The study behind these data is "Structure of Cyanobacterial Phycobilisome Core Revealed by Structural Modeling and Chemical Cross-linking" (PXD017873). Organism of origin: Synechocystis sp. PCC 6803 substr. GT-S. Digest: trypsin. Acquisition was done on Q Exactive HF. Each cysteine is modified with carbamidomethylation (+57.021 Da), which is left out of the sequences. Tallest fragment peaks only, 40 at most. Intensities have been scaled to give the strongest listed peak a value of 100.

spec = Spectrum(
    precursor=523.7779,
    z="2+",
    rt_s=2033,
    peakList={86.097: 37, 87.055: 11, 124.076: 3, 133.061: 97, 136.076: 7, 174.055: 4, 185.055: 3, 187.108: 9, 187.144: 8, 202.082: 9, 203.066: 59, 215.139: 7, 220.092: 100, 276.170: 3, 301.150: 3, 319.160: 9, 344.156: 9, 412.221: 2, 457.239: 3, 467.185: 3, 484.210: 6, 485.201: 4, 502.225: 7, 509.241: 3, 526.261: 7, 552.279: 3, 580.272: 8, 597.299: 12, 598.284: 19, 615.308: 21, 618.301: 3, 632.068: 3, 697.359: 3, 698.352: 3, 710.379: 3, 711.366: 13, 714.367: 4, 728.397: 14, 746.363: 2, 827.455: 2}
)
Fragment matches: y1 +N = 133.06, y2 +S = 220.09, y3 +V = 319.16, b2 +IT = 215.14, b5 +GNA = 457.24, b7 +SA = 615.31, b8 +I = 728.40, b9 +V = 827.46, y2-H2O = 202.08, y2-NH3 = 203.07, y3-H2O = 301.15, b6-H2O = 526.26, b7-H2O = 597.30, b7-NH3 = 598.28, b8-H2O = 710.38, b8-NH3 = 711.37, a2 = 187.14, internal VS = 187.11, internal TGNA = 344.16, L/I immonium = 86.10, N immonium = 87.06
Peptide: ITGNASAIVSN
Chance of being right: 0.99
Precursor error: +0.8 ppm | Cleavages seen: 6 of 10 | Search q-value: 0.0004 | Protein: C-phycocyanin beta subunit (cpcB, Q54714) | Position in protein: 44-54 | Taxon: Synechocystis sp. | Observed mass: 1045.541 Da | Specificity: one end was not made by the enzyme | Order not fixed by the main ion series: I1-T2, G3-A5, S6-A7